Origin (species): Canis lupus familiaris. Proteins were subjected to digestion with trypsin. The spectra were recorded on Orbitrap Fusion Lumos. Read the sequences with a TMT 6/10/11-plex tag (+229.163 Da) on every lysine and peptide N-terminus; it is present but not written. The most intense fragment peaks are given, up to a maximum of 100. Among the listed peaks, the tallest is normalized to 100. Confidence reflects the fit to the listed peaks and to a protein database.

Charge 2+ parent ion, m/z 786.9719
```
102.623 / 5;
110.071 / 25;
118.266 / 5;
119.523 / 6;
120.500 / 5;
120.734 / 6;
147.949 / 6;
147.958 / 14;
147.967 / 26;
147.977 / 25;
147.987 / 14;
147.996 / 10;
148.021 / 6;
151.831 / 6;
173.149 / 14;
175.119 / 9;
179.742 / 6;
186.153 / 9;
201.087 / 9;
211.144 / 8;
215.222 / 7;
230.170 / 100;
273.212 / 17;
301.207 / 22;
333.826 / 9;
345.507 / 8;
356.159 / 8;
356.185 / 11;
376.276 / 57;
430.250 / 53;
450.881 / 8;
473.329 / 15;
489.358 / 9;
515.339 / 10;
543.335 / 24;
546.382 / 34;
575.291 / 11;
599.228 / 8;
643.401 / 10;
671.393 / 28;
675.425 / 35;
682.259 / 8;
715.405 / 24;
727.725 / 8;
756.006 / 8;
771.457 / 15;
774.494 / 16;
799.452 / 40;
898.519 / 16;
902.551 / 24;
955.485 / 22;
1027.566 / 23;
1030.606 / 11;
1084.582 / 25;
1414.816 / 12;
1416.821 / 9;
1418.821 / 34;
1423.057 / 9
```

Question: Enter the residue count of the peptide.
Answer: Number of residues: 10.

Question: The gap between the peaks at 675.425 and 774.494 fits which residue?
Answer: Gap of 99.069 observed, consistent with residue mass 99.068 for valine (V).

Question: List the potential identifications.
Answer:
#1 AELQQVEGLK	0.99

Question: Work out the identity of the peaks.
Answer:
230.170	cleaved tag
273.212	a1
301.207	b1
376.276	y1
430.250	b2
489.358	y2
515.339	a3
543.335	b3
546.382	y3
643.401	a4
671.393	b4
675.425	y4
771.457	a5
774.494	y5
799.452	b5
898.519	b6
902.551	y6
1027.566	b7
1030.606	y7
1084.582	b8

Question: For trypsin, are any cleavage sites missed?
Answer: No missed sites.

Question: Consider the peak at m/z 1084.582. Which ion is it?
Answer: m/z 1084.582 is assigned as b8, that is, the first 8 residues (AELQQVEG), charge 1+.

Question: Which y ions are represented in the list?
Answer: y1, y2, y3, y4, y5, y6 and y7.

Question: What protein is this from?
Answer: RUN and FYVE domain-containing protein 1 (A0A8C0MHG0), residues 613 to 622 (shared; other genes: 6).